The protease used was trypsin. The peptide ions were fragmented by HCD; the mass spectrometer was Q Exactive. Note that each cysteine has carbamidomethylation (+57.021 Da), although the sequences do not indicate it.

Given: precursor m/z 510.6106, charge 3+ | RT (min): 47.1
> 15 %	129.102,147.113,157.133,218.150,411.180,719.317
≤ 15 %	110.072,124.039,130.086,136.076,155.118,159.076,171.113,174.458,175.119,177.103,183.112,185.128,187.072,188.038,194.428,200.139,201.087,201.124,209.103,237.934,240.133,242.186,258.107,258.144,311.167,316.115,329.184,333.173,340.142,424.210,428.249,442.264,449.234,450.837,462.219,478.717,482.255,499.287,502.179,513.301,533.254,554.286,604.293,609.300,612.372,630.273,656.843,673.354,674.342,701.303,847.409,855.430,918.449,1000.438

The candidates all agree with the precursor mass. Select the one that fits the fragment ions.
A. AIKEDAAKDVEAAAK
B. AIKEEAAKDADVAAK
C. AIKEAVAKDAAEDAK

C: AIKEAVAKDAAEDAK.

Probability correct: 99%
Peak identities:
y1-H2O: 129.10
y1-NH3: 130.09
y1: 147.11
a2: 157.13
internal DA-CO: 159.08
internal AV: 171.11
b2: 185.13
internal DA: 187.07
y2-H2O: 200.14
internal EA: 201.09
y2-NH3: 201.12
y2: 218.15
internal KE-H2O: 240.13
internal IK: 242.19
internal DAA: 258.11
internal KE: 258.14
internal AED: 316.12
y3: 333.17
y8^2: 424.21
internal KEAV: 428.25
b4: 442.26
y13^3: 449.23
y4: 462.22
b10^2: 499.29
b5: 513.30
y5: 533.25
y6: 604.29
y12^2: 609.30
b6: 612.37
b13^2: 656.84
y13^2: 673.35
y7-H2O: 701.30
y7: 719.32
y8: 847.41
y9: 918.45